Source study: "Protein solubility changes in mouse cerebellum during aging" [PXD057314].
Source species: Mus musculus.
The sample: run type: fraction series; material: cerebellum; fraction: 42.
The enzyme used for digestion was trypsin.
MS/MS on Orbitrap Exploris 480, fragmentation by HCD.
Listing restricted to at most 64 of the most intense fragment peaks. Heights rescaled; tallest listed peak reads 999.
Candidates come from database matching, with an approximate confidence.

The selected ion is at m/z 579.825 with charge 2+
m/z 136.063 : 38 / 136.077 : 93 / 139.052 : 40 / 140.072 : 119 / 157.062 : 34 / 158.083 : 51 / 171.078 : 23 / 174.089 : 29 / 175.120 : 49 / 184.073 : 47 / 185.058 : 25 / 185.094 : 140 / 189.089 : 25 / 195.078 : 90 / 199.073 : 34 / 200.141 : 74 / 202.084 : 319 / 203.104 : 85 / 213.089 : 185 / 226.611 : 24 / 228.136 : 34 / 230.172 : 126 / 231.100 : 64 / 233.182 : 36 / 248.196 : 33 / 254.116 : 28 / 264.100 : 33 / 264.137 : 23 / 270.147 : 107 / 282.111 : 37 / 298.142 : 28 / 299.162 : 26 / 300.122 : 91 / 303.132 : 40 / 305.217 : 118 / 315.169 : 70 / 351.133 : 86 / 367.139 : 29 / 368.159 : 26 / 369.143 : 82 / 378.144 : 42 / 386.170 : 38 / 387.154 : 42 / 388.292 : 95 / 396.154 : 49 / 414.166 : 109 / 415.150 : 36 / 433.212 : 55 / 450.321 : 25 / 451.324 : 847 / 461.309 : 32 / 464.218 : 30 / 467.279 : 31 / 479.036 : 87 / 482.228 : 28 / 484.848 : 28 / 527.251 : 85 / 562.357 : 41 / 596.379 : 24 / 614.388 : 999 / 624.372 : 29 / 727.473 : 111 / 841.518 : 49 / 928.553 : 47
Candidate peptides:
1) (ac)-STSNLYK(tmtpro) (uncertain)
2) (ac)-STSLNYK(tmtpro) (outside chance)
Precursor neutral mass: 1157.635 Da
Fragment ions (best match): 614.388 -> y2 | 451.324 -> y1 | 202.084 -> int(SN) | 213.089 -> b2-H2O | 305.217 -> whole tag | 727.473 -> y3 | 414.166 -> b4-H2O | 136.077 -> immonium Y | 300.122 -> b3-H2O | 203.104 -> a2 | 527.251 -> b5-H2O | 200.141 -> int(NL-CO) | 315.169 -> int(SNL) | 231.100 -> b2 | 841.518 -> y4 | 928.553 -> y5 | 184.073 -> int(SN-H2O) | 303.132 -> int(TSN) | 415.150 -> b4-NH3 | 228.136 -> int(NL) | 174.089 -> int(SN-CO) | 189.089 -> int(TS) | 596.379 -> y2-H2O | 171.078 -> int(TS-H2O)